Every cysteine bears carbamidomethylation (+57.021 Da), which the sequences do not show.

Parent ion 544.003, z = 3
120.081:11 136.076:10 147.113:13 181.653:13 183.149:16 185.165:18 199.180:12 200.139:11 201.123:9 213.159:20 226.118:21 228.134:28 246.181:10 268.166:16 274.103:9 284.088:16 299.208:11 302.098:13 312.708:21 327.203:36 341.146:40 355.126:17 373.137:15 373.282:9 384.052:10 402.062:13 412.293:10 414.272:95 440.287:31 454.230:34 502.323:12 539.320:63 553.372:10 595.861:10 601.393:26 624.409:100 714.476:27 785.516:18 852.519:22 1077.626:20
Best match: GGIVILPQDLPIPAVK (99%)
Modifications: none
Molecular formula: C77H132N18O20
Calculated mass: 1628.9865 Da
Intensity explained: 71%
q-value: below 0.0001
Protein match: GMP reductase (guaB1, P9WKI3)
Measured neutral mass: 1628.987 Da
Interpreted peaks: 147.113 y1, 246.181 y2, 414.272 y4, 624.409 y6, 312.708 y6^2, 852.519 y8, 1077.626 y10, 539.320 y10^2, 595.861 y11^2, 228.134 b3, 327.203 b4, 440.287 b5, 553.372 b6, 299.208 y3-H2O, 200.139 a3, 412.293 a5, 185.165 internal IV-CO, 213.159 internal IV, 226.118 internal PQ, 268.166 internal PAV, 341.146 internal PQD, 454.230 internal LPQD

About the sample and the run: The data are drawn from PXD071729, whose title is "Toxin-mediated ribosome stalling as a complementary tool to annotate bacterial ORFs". In terms of species, the sample is from Mycobacterium tuberculosis H37Rv. The proteins underwent trypsin digestion. Mass spectrometer: Orbitrap Eclipse.